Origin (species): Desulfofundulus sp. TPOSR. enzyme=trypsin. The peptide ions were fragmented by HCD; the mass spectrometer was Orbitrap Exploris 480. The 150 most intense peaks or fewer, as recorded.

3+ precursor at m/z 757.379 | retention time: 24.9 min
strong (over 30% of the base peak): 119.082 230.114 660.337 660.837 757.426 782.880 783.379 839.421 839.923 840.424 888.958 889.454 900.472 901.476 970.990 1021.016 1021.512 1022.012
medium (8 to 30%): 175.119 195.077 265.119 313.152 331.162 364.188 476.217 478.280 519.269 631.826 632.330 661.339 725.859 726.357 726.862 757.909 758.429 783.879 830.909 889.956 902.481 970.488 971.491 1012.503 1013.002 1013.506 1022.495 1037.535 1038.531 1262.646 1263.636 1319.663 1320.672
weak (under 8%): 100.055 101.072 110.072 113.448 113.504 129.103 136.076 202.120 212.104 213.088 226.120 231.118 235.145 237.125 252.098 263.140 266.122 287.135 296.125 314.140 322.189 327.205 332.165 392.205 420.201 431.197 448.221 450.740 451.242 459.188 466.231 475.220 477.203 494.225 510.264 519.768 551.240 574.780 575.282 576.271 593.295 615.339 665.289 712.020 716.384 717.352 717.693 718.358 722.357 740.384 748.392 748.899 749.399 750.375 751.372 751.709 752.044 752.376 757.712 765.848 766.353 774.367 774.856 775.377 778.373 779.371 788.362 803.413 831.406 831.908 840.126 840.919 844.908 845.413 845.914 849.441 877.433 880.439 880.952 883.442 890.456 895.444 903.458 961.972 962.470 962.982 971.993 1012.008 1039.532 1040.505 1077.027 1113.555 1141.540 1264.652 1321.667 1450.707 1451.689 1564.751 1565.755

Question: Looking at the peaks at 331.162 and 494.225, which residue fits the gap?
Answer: The spacing of 163.063 matches tyrosine (Y), whose residue mass is 163.063.

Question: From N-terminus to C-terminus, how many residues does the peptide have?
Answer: It contains 20 residues.

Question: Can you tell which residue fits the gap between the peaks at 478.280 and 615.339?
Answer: The gap comes to 137.059. The residue that fits is histidine (H), residue mass 137.059.

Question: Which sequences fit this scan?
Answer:
1) TQTYVLNMGPQHPSTHGVFR (very high)

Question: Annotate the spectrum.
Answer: 175.119 y1, 322.189 y2, 478.280 y4, 615.339 y5, 716.384 y6, 803.413 y7, 900.472 y8, 450.740 y8(2+), 1037.535 y9, 519.269 y9(2+), 1262.646 y11, 631.826 y11(2+), 1319.663 y12, 660.337 y12(2+), 1450.707 y13, 725.859 y13(2+), 1564.751 y14, 782.880 y14(2+), 839.421 y15(2+), 888.958 y16(2+), 970.488 y17(2+), 1021.016 y18(2+), 230.114 b2, 331.162 b3, 494.225 b4, 593.295 b5, 883.442 y8-NH3, 510.264 y9-H2O(2+), 574.780 y10-NH3(2+), 774.367 y14-NH3(2+), 830.909 y15-NH3(2+), 880.439 y16-NH3(2+), 961.972 y17-NH3(2+), 1012.008 y18-H2O(2+), 1012.503 y18-NH3(2+), 212.104 b2-H2O, 213.088 b2-NH3, 313.152 b3-H2O, 314.140 b3-NH3, 476.217 b4-H2O, 477.203 b4-NH3, 575.282 b5-H2O, 576.271 b5-NH3, 202.120 a2, 466.231 a4, 751.372 precursor-H2O(3+), 751.709 precursor-NH3(3+), 226.120 int. PQ, 235.145 int. YV-CO, 237.125 int. TY-CO, 263.140 int. YV, 265.119 int. TY, 327.205 int. VLN, 364.188 int. TYV, 420.201 int. GPQH, 101.072 Imm-Q, 110.072 Imm-H, 136.076 Imm-Y, 231.118 b2 13C, 266.122 int. TY 13C, 332.165 b3 13C, 451.242 y8(2+) 13C, 519.768 y9(2+) 13C, 632.330 y11(2+) 13C, 660.837 y12(2+) 13C, 661.339 y12(2+) 13C2, 726.357 y13(2+) 13C, 726.862 y13(2+) 13C2, 752.044 precursor-NH3(3+) 13C, 752.376 precursor-NH3(3+) 13C2, 783.379 y14(2+) 13C, 783.879 y14(2+) 13C2, 831.406 y15-NH3(2+) 13C, 831.908 y15-NH3(2+) 13C2, 839.923 y15(2+) 13C, 840.424 y15(2+) 13C2, 840.919 y15(2+) 13C3, 889.454 y16(2+) 13C, 889.956 y16(2+) 13C2, 890.456 y16(2+) 13C3, 901.476 y8 13C, 902.481 y8 13C2, 962.470 y17-NH3(2+) 13C, 970.990 y17(2+) 13C, 971.491 y17(2+) 13C2, 971.993 y17(2+) 13C3, 1013.002 y18-NH3(2+) 13C, 1013.506 y18-NH3(2+) 13C2, 1021.512 y18(2+) 13C, 1022.012 y18(2+) 13C2, 1038.531 y9 13C, 1039.532 y9 13C2, 1320.672 y12 13C, 1321.667 y12 13C2, 1565.755 y14 13C

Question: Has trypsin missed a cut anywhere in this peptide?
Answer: There are none.

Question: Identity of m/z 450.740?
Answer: The peak at m/z 450.740 belongs to y8(2+), i.e. the last 8 residues (PSTHGVFR), charge 2+.

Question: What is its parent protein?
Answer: NADH-quinone oxidoreductase subunit D (nuoD, A0A6N7IQ97, Desulfofundulus thermobenzoicus), residues 3 to 22 (other genes whose proteins hold it: 1).